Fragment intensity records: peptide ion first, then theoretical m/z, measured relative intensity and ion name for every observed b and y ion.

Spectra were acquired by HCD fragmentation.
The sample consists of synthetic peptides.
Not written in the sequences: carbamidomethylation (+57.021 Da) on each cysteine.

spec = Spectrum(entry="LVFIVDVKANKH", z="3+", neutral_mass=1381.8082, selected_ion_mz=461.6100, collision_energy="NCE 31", msms=[
    (156.077, 100, "y1"),
    (213.160, 49, "b2"),
    (284.172, 3, "y2"),
    (299.177, 3, "y5++"),
    (348.711, 21, "y6++"),
    (360.228, 16, "b3"),
    (398.215, 5, "y3"),
    (406.225, 10, "y7++"),
    (455.759, 47, "y8++"),
    (469.252, 14, "y4"),
    (512.301, 26, "y9++"),
    (585.835, 77, "y10++"),
    (597.347, 14, "y5"),
    (635.369, 11, "y11++"),
    (696.415, 10, "y6"),
    (811.442, 21, "y7"),
    (910.510, 31, "y8"),
    (1023.595, 3, "y9")
])

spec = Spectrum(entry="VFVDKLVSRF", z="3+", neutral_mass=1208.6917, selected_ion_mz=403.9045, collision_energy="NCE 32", msms=[
    (166.086, 2, "y1"),
    (247.144, 34, "b2"),
    (322.187, 5, "y2"),
    (375.237, 36, "y6++"),
    (409.219, 47, "y3"),
    (432.751, 29, "y7++"),
    (482.285, 32, "y8++"),
    (508.288, 100, "y4"),
    (555.819, 21, "y9++"),
    (621.372, 85, "y5"),
    (702.419, 1, "b6"),
    (749.467, 27, "y6"),
    (864.494, 49, "y7"),
    (963.562, 4, "y8")
])

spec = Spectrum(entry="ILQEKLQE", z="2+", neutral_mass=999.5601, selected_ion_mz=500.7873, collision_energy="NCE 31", msms=[
    (148.060, 25, "y1"),
    (227.175, 57, "b2"),
    (276.119, 12, "y2"),
    (355.234, 9, "b3"),
    (387.703, 7, "y6++"),
    (389.203, 7, "y3"),
    (444.245, 13, "y7++"),
    (484.277, 4, "b4"),
    (517.298, 35, "y4"),
    (612.372, 21, "b5"),
    (646.341, 67, "y5"),
    (725.456, 6, "b6"),
    (774.399, 100, "y6"),
    (887.483, 46, "y7")
])

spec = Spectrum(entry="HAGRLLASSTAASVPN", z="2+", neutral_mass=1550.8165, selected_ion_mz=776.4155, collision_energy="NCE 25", msms=[
    (133.061, 2, "y1"),
    (209.103, 2, "b2"),
    (230.114, 100, "y2"),
    (329.182, 4, "y3"),
    (497.775, 2, "b10++"),
    (533.294, 7, "b11++"),
    (568.812, 20, "b12++"),
    (612.328, 43, "b13++"),
    (648.394, 5, "b6"),
    (661.862, 27, "b14++"),
    (710.389, 4, "b15++"),
    (719.431, 2, "b7"),
    (806.463, 1, "b8"),
    (893.495, 1, "b9"),
    (994.543, 1, "b10"),
    (1065.580, 5, "b11"),
    (1136.617, 6, "b12"),
    (1223.649, 4, "b13"),
    (1322.718, 58, "b14")
])

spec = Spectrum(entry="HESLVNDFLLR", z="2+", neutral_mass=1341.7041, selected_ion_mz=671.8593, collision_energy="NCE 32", msms=[
    (175.119, 10, "y1"),
    (267.109, 57, "b2"),
    (288.203, 1, "y2"),
    (354.141, 8, "b3"),
    (401.287, 2, "y3"),
    (467.225, 6, "b4"),
    (548.355, 22, "y4"),
    (566.293, 5, "b5"),
    (663.382, 6, "y5"),
    (777.425, 18, "y6"),
    (795.363, 5, "b7"),
    (876.494, 21, "y7"),
    (942.432, 2, "b8"),
    (989.578, 14, "y8"),
    (1055.516, 3, "b9"),
    (1076.610, 100, "y9"),
    (1205.652, 52, "y10")
])

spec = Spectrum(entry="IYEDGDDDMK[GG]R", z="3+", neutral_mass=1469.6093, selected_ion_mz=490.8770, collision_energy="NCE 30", msms=[
    (175.119, 75, "y1"),
    (277.155, 42, "b2"),
    (389.679, 10, "y5++"),
    (417.257, 50, "y2"),
    (475.703, 10, "y7++"),
    (533.217, 30, "y8++"),
    (548.297, 60, "y3"),
    (597.738, 21, "y9++"),
    (663.324, 61, "y4"),
    (679.270, 27, "y10++"),
    (778.351, 53, "y5"),
    (893.378, 37, "y6"),
    (950.400, 68, "y7"),
    (1065.427, 100, "y8"),
    (1194.469, 15, "y9")
])

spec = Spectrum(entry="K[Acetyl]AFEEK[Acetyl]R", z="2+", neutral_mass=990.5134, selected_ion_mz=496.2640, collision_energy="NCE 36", msms=[
    (175.119, 41, "y1"),
    (242.150, 23, "b2"),
    (345.224, 20, "y2"),
    (389.218, 9, "b3"),
    (474.267, 21, "y3"),
    (603.310, 28, "y4"),
    (750.378, 100, "y5"),
    (821.415, 59, "y6")
])

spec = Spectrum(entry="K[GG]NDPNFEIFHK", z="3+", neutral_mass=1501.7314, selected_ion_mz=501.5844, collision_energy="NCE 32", msms=[
    (147.113, 29, "y1"),
    (236.611, 5, "b3++"),
    (272.666, 8, "y4++"),
    (284.172, 71, "y2"),
    (285.138, 36, "b4++"),
    (337.187, 3, "y5++"),
    (342.159, 5, "b5++"),
    (357.188, 21, "b2"),
    (410.721, 18, "y6++"),
    (415.693, 3, "b6++"),
    (431.240, 74, "y3"),
    (472.215, 94, "b3"),
    (516.269, 39, "y8++"),
    (544.324, 100, "y4"),
    (569.268, 23, "b4"),
    (573.783, 6, "y9++"),
    (630.804, 5, "y10++"),
    (673.367, 91, "y5"),
    (683.311, 77, "b5"),
    (820.435, 59, "y6"),
    (830.379, 19, "b6"),
    (934.478, 19, "y7"),
    (959.422, 8, "b7"),
    (1031.531, 15, "y8"),
    (1146.558, 3, "y9")
])

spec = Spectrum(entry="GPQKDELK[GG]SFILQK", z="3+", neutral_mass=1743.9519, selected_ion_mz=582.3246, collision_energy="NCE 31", msms=[
    (147.113, 23, "y1"),
    (155.081, 11, "b2"),
    (275.171, 18, "y2"),
    (283.140, 6, "b3"),
    (328.156, 2, "b6++"),
    (384.698, 2, "b7++"),
    (388.255, 28, "y3"),
    (411.235, 6, "b4"),
    (489.293, 18, "y7++"),
    (501.340, 22, "y4"),
    (505.767, 21, "b8++"),
    (526.262, 11, "b5"),
    (545.835, 7, "y8++"),
    (549.283, 8, "b9++"),
    (622.817, 8, "b10++"),
    (648.408, 28, "y5"),
    (655.305, 23, "b6"),
    (667.869, 2, "y10++"),
    (679.359, 11, "b11++"),
    (731.917, 21, "y11++"),
    (735.440, 100, "y6"),
    (735.901, 4, "b12++"),
    (768.389, 43, "b7"),
    (795.946, 12, "y12++"),
    (799.930, 2, "b13++"),
    (844.473, 2, "y13++"),
    (977.578, 13, "y7"),
    (1010.527, 6, "b8"),
    (1334.731, 2, "y10")
])